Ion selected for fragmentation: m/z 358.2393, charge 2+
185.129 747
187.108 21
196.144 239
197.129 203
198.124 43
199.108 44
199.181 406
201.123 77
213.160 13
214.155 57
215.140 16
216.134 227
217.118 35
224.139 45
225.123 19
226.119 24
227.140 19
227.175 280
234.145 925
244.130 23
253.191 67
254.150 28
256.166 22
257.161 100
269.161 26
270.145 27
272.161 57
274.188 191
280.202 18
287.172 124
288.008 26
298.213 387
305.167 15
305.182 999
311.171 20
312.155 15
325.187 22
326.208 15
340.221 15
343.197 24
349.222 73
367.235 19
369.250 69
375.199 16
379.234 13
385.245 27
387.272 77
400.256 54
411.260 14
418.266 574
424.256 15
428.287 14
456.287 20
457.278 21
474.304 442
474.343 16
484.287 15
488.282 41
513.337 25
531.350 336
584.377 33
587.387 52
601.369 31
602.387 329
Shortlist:
1. LAIIASK	very strong
Modified residues: none
Precursor mass error: +0.1 ppm
From protein: Peroxiredoxin family protein (CT0861, Q8KE31)
Residues whose order the peaks leave open: S6-K7
Ion assignments: 234.145 (y2), 305.182 (y3), 418.266 (y4), 531.350 (y5), 602.387 (y6), 185.129 (b2), 298.213 (b3), 216.134 (y2-H2O), 217.118 (y2-NH3), 287.172 (y3-H2O), 400.256 (y4-H2O), 201.123 (y4-NH3++), 513.337 (y5-H2O), 584.377 (y6-H2O), 280.202 (b3-H2O), 199.181 (int. II-CO), 227.175 (int. II), 254.150 (int. IAS-H2O), 272.161 (int. IAS), 369.250 (int. AIIA), 385.245 (int. IIAS)

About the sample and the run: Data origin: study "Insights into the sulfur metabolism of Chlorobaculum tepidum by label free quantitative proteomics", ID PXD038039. Sample organism: Chlorobaculum tepidum TLS. Experimental condition: material: extracellular sulfur globules; time: 20 hours post incubation. Digestion was done with trypsin. The peptide ions were fragmented by HCD.